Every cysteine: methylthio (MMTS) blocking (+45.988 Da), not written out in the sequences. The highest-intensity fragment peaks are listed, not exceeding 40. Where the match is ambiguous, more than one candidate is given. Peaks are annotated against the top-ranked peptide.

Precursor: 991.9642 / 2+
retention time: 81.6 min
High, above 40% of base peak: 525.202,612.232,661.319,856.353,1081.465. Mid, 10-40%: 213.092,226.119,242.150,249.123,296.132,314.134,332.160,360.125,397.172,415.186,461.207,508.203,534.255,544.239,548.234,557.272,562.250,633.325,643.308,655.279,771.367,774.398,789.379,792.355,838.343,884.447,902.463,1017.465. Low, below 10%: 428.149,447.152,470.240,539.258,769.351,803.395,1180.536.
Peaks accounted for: 428.149 (y(3)+); 525.202 (y(4)+); 612.232 (y(5)+); 856.353 (y(7)+); 1081.465 (y(9)+); 1180.536 (y(10)+); 242.150 (b(2)+); 803.395 (b(7)+); 902.463 (b(8)+); 249.123 (y(2)-CH4SO+); 461.207 (y(4)-CH4SO+); 548.234 (y(5)-CH4SO+); 792.355 (y(7)-CH4SO+); 838.343 (y(7)-H2O+); 1017.465 (y(9)-CH4SO+); 884.447 (b(8)-H2O+); 226.119 (internal QP); 314.134 (internal PDT); 332.160 (internal PFS); 360.125 (internal PDM(ox)); 415.186 (internal PDTT); 447.152 (internal SPDM(ox)); 470.240 (internal PQPF); 544.239 (internal PFSPD); 557.272 (internal PQPFS); 562.250 (internal PDTTF); 661.319 (internal PDTTFV)
First choice: IQPDTTFVPQPFSPDM(ox)F (90%)
Modifications: oxidation on M16 | Formula: C92H131N19O28S | Theoretical neutral mass: 1981.9132 Da | Precursor mass error: +0.3 ppm | Explained intensity: 82% | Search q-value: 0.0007 | Cleavage: one end was not made by the enzyme | Order not fixed by the main ion series: I1-Q2, P3-F7, P9-Q10, P11-F12, D15-F17

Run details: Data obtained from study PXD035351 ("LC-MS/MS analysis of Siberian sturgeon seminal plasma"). This sample is of Acipenser baerii origin. Recorded for this sample: material: seminal plasma; treatment: LH-RH injection. Proteolysis: trypsin. Mass spectrometer used: Orbitrap Exploris 480.